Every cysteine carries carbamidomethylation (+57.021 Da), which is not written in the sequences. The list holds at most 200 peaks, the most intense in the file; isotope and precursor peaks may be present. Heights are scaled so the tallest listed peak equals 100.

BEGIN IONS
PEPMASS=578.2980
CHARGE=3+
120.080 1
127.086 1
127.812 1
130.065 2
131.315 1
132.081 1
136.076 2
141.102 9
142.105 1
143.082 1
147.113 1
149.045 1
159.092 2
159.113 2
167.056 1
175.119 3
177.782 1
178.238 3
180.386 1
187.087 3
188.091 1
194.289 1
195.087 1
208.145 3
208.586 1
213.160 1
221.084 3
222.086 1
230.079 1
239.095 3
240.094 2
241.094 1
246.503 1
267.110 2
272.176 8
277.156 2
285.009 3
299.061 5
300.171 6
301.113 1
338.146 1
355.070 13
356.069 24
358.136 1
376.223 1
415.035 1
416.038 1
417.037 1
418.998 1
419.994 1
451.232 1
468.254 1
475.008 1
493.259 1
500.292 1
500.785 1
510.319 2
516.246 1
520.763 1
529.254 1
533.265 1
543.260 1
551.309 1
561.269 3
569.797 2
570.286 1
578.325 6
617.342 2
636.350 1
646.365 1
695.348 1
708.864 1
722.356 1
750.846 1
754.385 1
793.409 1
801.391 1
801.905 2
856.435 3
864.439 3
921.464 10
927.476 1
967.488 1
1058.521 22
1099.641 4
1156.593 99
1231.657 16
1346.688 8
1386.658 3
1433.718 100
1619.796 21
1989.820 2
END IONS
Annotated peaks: y1 +R at 175.119, y9 2+ at 500.292, y11 +MT at 1231.657, y12 +D at 1346.688, y13 +S at 1433.718, y14 +W at 1619.796, b2 +LW at 300.171, y4-NH3 at 510.319, y14-H2O 2+ at 801.391, a2 at 272.176, immonium W at 159.092
Putative peptide: LWSDMTNSGTIPVRR
ID confidence: good
Modified residues: none; Elemental formula: C74H121N23O23S; Calculated mass: 1731.8726 Da; Cleavages seen: 6 of 14; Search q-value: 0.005; Observed mass: 1731.872 Da; Order not shown by the fragments: M5-T6, N7-R14

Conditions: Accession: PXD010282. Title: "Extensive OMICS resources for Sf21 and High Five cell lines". The study's record names Spodoptera frugiperda and Trichoplusia ni. Experimental condition: strain: High Five; material: cells; extract: tryptic peptides, high pH reversed-phase prefractionated; method: MaxQuant Andromeda peak list, HCD FTMS. The proteins were cleaved with trypsin. The peak lists were processed by MaxQuant, which moves fragments of known charge to their 1+ m/z.